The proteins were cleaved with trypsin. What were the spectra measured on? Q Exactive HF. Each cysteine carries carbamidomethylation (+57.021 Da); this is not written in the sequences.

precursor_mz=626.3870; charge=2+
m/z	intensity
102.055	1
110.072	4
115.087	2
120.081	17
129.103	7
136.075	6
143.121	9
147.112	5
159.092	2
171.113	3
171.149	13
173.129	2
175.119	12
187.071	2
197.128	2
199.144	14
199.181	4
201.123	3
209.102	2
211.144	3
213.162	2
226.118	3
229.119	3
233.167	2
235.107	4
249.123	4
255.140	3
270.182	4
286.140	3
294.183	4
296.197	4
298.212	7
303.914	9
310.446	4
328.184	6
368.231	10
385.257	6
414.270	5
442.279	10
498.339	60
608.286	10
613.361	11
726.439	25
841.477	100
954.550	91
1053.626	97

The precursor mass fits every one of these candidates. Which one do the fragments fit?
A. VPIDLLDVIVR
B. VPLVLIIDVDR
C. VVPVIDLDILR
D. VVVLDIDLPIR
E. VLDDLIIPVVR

VVVLDIDLPIR, listed as D. For the b and y ions, the match counts are 3 for A, 2 for B, 4 for C, 10 for D and 3 for E.

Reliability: near certain, 99%
Explained peaks: [(175.119, "y1"), (385.257, "y3"), (498.339, "y4"), (613.361, "y5"), (726.439, "y6"), (841.477, "y7"), (954.550, "y8"), (1053.626, "y9"), (199.144, "b2"), (298.212, "b3"), (368.231, "y3-NH3"), (171.149, "a2"), (201.123, "int(LD-CO)"), (211.144, "int(LP)"), (229.119, "int(LD)"), (328.184, "int(VLD)")]